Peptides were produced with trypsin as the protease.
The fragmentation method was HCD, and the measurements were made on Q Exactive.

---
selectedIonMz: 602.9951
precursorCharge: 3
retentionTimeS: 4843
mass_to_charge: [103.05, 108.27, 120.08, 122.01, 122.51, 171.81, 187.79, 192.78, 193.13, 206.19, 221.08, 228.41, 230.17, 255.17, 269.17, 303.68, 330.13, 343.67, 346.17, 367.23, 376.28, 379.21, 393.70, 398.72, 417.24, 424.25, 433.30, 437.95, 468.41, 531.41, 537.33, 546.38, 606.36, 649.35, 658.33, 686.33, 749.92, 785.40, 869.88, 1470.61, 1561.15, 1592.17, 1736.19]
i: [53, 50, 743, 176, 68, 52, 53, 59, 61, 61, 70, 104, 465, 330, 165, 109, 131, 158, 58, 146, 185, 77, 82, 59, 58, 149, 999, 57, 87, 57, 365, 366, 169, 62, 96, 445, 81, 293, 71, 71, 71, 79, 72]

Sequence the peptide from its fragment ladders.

The precursor m/z of 602.9951 at charge 3+ translates to a neutral mass of 1805.963 Da.

With water plus a proton (19.018) as the starting point, the y ladder from the C-terminus reads:
y1 376.28: +357.26 = K(+229.16)
y2 433.30: +57.02 = G
y3 546.38: +113.08 = L/I
End of the y ladder to MH+: 1260.59 = an unassigned stretch

b ions in order from the N-terminus, measured from a proton (1.007):
b1 367.23: +366.22 = H with the terminal +229.16
b2 424.25: +57.02 = G
b3 537.33: +113.08 = L/I
b4 686.33: +149.00 = C(+45.99)
b5 785.40: +99.07 = V

Across the two ladders, b 785.40 to the complement of y 546.38: 476.20 = an unassigned stretch

These singly charged ions give only part of the sequence: [+229.1629]-HGLC[+45.9877]V(476.20 Da)LGK[+229.1629]. Any L could be I.

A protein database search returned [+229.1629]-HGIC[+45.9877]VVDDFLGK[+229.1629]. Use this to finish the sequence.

The gap of 476.20 is VDDF, calculated 476.191.
Total: 1805.957 Da calculated, 1805.963 Da from the precursor.

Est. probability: 99%
Annotation: y1+ (376.28) | y2+ (433.30) | y3+ (546.38) | b1+ (367.23) | b2+ (424.25) | b3+ (537.33) | b3++ (269.17) | b4+ (686.33) | b4++ (343.67) | b5+ (785.40) | a4+ (658.33) | int. VDD (330.13) | imm. F (120.08) | whole tag (230.17)